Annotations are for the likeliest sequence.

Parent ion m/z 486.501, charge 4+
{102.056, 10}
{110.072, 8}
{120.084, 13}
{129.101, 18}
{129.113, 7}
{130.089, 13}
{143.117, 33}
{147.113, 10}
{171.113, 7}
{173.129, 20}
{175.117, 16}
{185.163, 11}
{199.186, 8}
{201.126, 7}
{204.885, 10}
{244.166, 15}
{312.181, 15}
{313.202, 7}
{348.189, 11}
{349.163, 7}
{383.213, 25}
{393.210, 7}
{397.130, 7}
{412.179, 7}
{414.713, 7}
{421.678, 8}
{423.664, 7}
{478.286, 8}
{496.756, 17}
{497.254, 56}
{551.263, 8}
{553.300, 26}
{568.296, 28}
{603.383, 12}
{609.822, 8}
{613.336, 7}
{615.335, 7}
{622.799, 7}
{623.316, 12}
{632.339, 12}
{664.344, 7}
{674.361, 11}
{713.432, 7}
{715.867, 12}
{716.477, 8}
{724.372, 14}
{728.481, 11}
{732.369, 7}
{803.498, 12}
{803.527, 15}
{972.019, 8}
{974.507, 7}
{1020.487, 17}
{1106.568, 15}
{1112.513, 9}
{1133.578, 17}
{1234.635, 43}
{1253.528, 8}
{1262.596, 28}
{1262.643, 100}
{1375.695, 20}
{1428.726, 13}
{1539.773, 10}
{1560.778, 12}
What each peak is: nothing assigned
Sequence: not identified
Precursor neutral mass: 1941.975 Da

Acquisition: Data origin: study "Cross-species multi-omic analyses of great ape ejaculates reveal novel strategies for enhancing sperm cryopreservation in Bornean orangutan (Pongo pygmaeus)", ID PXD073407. Species listed for the study: Pan troglodytes and Pongo pygmaeus. Sample details: material: sperm cells. Protease for the digest: trypsin. The spectra were recorded on Orbitrap Fusion.